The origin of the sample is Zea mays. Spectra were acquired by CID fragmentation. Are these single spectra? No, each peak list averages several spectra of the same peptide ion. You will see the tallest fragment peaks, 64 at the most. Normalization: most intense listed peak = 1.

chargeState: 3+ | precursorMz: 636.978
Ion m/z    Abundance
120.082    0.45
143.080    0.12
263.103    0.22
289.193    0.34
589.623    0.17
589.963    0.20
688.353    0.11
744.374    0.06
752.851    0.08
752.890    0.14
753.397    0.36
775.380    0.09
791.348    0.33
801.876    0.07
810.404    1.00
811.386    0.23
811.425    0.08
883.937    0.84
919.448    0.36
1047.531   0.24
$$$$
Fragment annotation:
* 289.193 = y3
* 791.348 = y7
* 919.448 = y8
* 1047.531 = y9
* 688.353 = y12++
* 752.890 = y13++
* 810.404 = y14++
* 883.937 = y15++
* 589.623 = y15+++
* 143.080 = b2
* 744.374 = b13-H2O++
* 801.876 = b14-H2O++
* 263.103 = int. FD
* 120.082 = Imm-F
* 589.963 = y15+++ isotope
Peptide call: AAFDEAEKKKEEEDAAK
Est. probability: 0.99
Mods: none; Calculated monoisotopic mass: 1907.9113 Da; Share of listed intensity explained: 85%; Backbone bonds with an ion: 8 of 16; Protein: Calreticulin (CRT, Q9SP22); Position in protein: 363-379; Protein's organism: Zea mays